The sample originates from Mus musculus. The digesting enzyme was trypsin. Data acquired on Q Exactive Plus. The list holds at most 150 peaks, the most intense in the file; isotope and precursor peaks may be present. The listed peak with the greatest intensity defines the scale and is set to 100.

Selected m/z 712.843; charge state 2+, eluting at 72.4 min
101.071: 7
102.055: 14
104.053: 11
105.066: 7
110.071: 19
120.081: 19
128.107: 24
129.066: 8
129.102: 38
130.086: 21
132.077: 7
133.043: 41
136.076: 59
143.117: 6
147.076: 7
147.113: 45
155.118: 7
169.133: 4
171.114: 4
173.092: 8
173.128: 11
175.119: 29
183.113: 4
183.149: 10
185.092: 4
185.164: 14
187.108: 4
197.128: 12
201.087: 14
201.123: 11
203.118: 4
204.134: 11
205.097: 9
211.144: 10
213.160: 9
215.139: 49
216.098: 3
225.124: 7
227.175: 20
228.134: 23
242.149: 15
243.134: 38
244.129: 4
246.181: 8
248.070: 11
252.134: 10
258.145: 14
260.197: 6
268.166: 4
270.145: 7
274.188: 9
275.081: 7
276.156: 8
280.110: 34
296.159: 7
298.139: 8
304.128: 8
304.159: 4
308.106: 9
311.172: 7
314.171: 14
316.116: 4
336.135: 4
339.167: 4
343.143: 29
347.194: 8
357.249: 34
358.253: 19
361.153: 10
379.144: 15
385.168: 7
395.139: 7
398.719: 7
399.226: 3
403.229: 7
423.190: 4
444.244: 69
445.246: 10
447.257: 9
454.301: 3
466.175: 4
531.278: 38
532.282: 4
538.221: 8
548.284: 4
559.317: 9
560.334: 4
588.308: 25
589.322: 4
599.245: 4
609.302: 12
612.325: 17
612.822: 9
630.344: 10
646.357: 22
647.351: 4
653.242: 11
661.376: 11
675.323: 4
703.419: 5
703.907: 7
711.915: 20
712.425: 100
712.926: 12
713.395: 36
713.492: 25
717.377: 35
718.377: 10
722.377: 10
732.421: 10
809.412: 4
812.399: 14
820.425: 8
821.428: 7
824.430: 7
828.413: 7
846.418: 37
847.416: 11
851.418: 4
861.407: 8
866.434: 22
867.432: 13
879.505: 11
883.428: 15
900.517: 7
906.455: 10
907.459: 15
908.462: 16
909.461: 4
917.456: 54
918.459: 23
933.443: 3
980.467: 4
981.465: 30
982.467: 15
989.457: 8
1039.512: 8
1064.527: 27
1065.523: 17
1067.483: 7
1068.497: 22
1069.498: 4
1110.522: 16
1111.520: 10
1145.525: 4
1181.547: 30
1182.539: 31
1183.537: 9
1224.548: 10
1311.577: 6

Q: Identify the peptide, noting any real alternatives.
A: LSC[Carbamidomethyl]FAQ[Deamidated]SVSPAEK
How sure: near certain, 99%

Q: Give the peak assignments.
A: 102.055: imm. E; 120.081: imm. F; 129.102: y1-H2O+; 130.086: y1-NH3+; 133.043: imm. C(cam); 147.113: y1+; 173.128: a2+; 183.113: b2-H2O+; 201.123: b2+; 258.145: y2-H2O+; 276.156: y2+; 298.139: internal PAE; 343.143: b3-H2O+; 347.194: y3+; 361.153: b3+; 379.144: internal C[Carbamidomethyl]FA; 385.168: internal SPAE; 395.139: internal SC[Carbamidomethyl]F; 444.244: y4+; 445.246: y4+ M+1; 466.175: internal SC[Carbamidomethyl]FA; 531.278: y5+; 532.282: y5+ M+1; 630.344: y6+; 717.377: y7+; 718.377: y7+ M+1; 828.413: y8-H2O+; 846.418: y8+; 847.416: y8+ M+1; 917.456: y9+; 918.459: y9+ M+1; 1064.527: y10+; 1065.523: y10+ M+1; 1224.548: y11+; 1311.577: y12+